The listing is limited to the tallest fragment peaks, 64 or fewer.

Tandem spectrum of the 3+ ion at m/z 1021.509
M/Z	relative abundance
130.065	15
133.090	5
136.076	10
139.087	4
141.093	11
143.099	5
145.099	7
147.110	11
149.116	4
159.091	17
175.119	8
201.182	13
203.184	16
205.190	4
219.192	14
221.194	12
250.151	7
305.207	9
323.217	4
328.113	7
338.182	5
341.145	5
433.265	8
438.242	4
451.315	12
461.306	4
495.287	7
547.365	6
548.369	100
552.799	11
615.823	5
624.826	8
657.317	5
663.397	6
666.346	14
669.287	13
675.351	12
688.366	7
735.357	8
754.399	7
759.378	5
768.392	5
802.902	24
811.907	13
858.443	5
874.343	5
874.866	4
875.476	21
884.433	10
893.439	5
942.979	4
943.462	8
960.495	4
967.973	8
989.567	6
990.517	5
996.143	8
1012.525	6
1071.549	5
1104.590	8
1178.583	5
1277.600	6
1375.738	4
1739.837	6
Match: (+304.21)-RVQVSDDGSTWSYVTSDPDDPK(+304.21)
Reliability: 99%
PTMs: an iTRAQ 8-plex tag on the N-terminus and an iTRAQ 8-plex tag on K22
Bond coverage: 12 of 21
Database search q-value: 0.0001
Protein: Putative hemocytin (C7M84_019118, A0A3R7P7D5)
Residues: 1582-1603
Organism: Penaeus vannamei
Stretches of unproven order: R1-D6, G8-S9, T15-D17, P18-D19
What each peak is: immonium Y at 136.076; immonium W at 159.091; DPD internal at 328.113; y5 2+ at 438.242; y1 at 451.315; b6 2+ at 495.287; y2 at 548.369; b7 2+ at 552.799; b9-H2O 2+ at 615.823; b9 2+ at 624.826; y3 at 663.397; b10-H2O 2+ at 666.346; b10 2+ at 675.351; b11-H2O 2+ at 759.378; b11 2+ at 768.392; b12-H2O 2+ at 802.902; b12 2+ at 811.907; y5-NH3 at 858.443; y5 at 875.476; b13-H2O 2+ at 884.433; b13 2+ at 893.439; b14 2+ at 942.979; b6 at 989.567; b7 at 1104.590; y8 at 1178.583

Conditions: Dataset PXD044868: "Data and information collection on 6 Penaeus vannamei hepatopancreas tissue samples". The sample was taken from Penaeus vannamei. Sample details: material: hepatopancreas; treatment: white spot syndrome virus infection; time: 12 h post infection. Proteins were subjected to digestion with trypsin. For these measurements the instrument was Q Exactive HF.